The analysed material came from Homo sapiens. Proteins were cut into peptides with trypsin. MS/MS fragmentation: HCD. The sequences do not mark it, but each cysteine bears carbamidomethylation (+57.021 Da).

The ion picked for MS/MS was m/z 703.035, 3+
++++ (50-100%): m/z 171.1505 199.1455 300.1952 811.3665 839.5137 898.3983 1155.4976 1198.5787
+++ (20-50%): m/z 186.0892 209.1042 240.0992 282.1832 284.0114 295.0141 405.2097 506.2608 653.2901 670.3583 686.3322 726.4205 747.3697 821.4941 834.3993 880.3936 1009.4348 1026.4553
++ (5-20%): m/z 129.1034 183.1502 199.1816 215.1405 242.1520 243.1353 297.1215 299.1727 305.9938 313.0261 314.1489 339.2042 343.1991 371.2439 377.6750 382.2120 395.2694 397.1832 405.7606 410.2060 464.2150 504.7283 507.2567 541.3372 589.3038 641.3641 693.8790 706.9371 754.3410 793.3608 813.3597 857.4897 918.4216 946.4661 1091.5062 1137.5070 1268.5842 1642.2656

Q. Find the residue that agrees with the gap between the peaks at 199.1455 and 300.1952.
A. Gap of 101.0497 observed, consistent with residue mass 101.0477 for threonine (T).

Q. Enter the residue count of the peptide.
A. Its length is 21 residues.

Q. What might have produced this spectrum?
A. VVTLQGQIIEQSGTM(+15.99)TGGGSK, probability 99%

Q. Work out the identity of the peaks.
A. y1-H2O (129.1034), a2 (171.1505), int QG (186.0892), b2 (199.1455), int TL (215.1405), int LQ (242.1520), int IE (243.1353), b3-H2O (282.1832), int LQG (299.1727), b3 (300.1952), int QGQ (314.1489), int TLQ (343.1991), y8++ (377.6750), b4-H2O (395.2694), y9-H2O++ (397.1832), y5 (405.2097), y11-H2O++ (504.7283), y6 (506.2608), b5 (541.3372), y7 (653.2901), b7 (726.4205), y9-CH4SO (747.3697), y8 (754.3410), y9-H2O (793.3608), y9 (811.3665), b8-H2O (821.4941), y10-CH4SO (834.3993), b8 (839.5137), y10-H2O (880.3936), y10 (898.3983), y19-NH3++ (946.4661), y11-NH3 (1009.4348), y11 (1026.4553), y12-CH4SO (1091.5062), y12-H2O (1137.5070), y12 (1155.4976), y13 (1268.5842)

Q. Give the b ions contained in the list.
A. b2, b3, b5, b7 and b8.

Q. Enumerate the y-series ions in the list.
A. y5, y6, y7, y8, y9, y10, y11, y12 and y13.